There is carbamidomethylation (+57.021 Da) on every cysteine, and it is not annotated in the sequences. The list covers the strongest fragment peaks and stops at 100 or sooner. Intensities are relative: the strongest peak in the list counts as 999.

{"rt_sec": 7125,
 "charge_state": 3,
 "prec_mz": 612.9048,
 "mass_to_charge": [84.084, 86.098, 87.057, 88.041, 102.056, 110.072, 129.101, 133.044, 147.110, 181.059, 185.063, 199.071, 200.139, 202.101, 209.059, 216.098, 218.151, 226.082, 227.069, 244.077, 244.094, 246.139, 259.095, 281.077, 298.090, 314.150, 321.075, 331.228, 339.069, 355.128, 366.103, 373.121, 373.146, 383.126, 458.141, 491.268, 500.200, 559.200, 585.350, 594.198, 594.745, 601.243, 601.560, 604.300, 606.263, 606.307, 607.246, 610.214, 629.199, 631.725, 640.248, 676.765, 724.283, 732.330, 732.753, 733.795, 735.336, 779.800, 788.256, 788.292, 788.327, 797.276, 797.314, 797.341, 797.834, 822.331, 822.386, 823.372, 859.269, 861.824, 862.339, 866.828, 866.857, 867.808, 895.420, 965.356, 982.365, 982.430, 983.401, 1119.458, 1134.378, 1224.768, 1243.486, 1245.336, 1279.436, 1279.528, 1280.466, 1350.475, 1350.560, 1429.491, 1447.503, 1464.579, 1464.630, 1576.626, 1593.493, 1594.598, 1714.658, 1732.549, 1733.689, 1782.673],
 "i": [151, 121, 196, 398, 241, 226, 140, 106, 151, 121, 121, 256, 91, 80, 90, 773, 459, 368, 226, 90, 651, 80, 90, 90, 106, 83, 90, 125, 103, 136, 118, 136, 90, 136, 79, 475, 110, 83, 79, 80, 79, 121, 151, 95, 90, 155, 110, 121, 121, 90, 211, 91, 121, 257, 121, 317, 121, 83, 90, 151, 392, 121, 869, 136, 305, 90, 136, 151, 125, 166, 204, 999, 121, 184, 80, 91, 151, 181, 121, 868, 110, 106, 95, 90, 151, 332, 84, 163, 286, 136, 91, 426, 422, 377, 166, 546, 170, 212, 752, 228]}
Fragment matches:
* 147.110 = y1
* 218.151 = y2
* 331.228 = y3
* 491.268 = y4
* 246.139 = y4++
* 606.307 = y5
* 735.336 = y6
* 822.386 = y7
* 982.365 = y8
* 1119.458 = y9
* 1279.528 = y10
* 640.248 = y10++
* 1350.560 = y11
* 1464.579 = y12
* 797.314 = y13++
* 861.824 = y14++
* 244.094 = b2
* 373.146 = b3
* 129.101 = y1-H2O
* 200.139 = y2-H2O
* 965.356 = y8-NH3
* 631.725 = y10-NH3++
* 1447.503 = y12-NH3
* 724.283 = y12-NH3++
* 1576.626 = y13-NH3
* 788.292 = y13-H2O++
* 226.082 = b2-H2O
* 227.069 = b2-NH3
* 355.128 = b3-H2O
* 87.057 = a1
* 216.098 = a2
* 607.246 = parent-NH3+++
* 259.095 = int. EE
* 86.098 = Imm-L/I
* 88.041 = Imm-D
* 102.056 = Imm-E
* 110.072 = Imm-H
* 133.044 = Imm-C(cam)
* 862.339 = y14++ 13C
Proposed peptide: NEENACHCSEDCLAK, probability 0.99
Elemental formula: C69H109N23O30S3
Theoretical neutral mass: 1835.6873 Da
Bonds covered: 14 of 14
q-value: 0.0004
Observed mass: 1835.693 Da
Order not shown by the fragments: none

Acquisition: The origin of the sample is Xenopus laevis. Proteins were digested with trypsin.